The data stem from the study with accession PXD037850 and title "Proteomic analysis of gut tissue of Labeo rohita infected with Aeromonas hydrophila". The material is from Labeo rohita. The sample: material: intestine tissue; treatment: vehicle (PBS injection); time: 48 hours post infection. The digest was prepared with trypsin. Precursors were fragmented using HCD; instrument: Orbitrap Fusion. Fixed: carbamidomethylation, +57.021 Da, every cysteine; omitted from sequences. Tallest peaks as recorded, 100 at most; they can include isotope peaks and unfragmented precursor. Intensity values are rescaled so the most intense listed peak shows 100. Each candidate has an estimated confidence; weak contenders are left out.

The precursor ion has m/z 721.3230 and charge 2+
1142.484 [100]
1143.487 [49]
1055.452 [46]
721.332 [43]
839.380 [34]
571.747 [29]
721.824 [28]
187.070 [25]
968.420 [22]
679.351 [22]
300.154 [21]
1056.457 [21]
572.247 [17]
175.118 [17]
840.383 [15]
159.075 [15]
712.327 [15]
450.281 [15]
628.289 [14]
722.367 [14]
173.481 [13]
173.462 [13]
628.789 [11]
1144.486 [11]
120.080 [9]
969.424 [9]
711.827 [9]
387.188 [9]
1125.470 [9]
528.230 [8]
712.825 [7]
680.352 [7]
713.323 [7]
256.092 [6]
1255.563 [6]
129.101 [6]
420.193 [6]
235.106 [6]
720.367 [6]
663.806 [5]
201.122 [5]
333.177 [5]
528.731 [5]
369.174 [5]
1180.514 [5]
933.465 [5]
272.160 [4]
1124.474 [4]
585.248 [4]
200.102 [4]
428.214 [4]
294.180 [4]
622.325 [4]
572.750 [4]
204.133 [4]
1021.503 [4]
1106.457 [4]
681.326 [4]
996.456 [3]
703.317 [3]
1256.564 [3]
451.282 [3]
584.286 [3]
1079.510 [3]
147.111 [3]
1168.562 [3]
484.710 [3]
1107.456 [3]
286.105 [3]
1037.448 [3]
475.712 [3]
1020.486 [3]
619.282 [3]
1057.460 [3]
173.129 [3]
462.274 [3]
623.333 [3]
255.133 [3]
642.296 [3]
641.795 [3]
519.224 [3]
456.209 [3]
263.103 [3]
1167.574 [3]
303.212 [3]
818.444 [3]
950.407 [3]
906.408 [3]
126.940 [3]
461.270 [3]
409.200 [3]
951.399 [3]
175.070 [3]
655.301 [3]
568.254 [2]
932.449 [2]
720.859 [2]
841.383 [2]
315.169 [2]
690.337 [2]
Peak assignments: 175.118 [y1], 303.212 [y2], 450.281 [y3], 622.325 [y5], 679.351 [y6], 839.380 [y7], 420.193 [y7 2+], 968.420 [y8], 484.710 [y8 2+], 1055.452 [y9], 528.230 [y9 2+], 1142.484 [y10], 571.747 [y10 2+], 1255.563 [y11], 628.289 [y11 2+], 663.806 [y12 2+], 187.070 [b2], 300.154 [b3], 387.188 [b4], 950.407 [y8-H2O], 951.399 [y8-NH3], 475.712 [y8-H2O 2+], 1037.448 [y9-H2O], 519.224 [y9-H2O 2+], 1124.474 [y10-H2O], 619.282 [y11-H2O 2+], 369.174 [b4-H2O], 456.209 [b5-H2O], 585.248 [b6-H2O], 159.075 [a2], 272.160 [a3], 173.129 [internal IS-CO], 175.070 [internal SS], 201.122 [internal IS], 235.106 [internal DF-CO], 263.103 [internal DF], 120.080 [immonium F], 451.282 [y3 13C], 528.731 [y9 2+ 13C], 572.247 [y10 2+ 13C], 572.750 [y10 2+ 13C2], 623.333 [y5 13C], 628.789 [y11 2+ 13C], 680.352 [y6 13C], 840.383 [y7 13C], 841.383 [y7 13C2], 969.424 [y8 13C], 1056.457 [y9 13C], 1057.460 [y9 13C2], 1143.487 [y10 13C], 1144.486 [y10 13C2], 1256.564 [y11 13C]
ID: DAISSECGGDFKR (70%) / DALSSECGGDFKR (30%)
The I/L forms fit the peaks equally well.
Neutral mass: 1440.631 Da